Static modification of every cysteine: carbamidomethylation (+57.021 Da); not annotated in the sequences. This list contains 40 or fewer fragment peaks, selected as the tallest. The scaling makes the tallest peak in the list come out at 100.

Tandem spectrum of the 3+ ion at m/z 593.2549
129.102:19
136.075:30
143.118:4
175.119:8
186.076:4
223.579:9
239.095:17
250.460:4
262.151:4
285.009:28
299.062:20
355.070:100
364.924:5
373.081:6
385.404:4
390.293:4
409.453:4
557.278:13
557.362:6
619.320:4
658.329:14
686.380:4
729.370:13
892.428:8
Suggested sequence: TPEM(ox)M(ox)YTYATSAHSR [90%]
PTMs: oxidation on M4 and oxidation on M5; Formula: C74H112N20O27S2; Calculated mass: 1776.7447 Da; Bond coverage: 6 of 14; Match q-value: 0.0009; Precursor neutral mass: 1776.743 Da
Identified fragments: y1 +R 175.119, y2 +S 262.151, y5 +SAH 557.278, y6 +T 658.329, y7 +A 729.370, y8 +Y 892.428, imm(Y) 136.075

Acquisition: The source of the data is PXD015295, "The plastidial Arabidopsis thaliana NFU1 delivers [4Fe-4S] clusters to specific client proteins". The sample comes from Arabidopsis thaliana. Recorded for this sample: material: seedlings; time: 14 days; extract: anti-GFP co-immunoprecipitate. Digested with trypsin. Acquisition instrument: Q Exactive. The peak lists were processed by MaxQuant, which moves fragments of known charge to their 1+ m/z.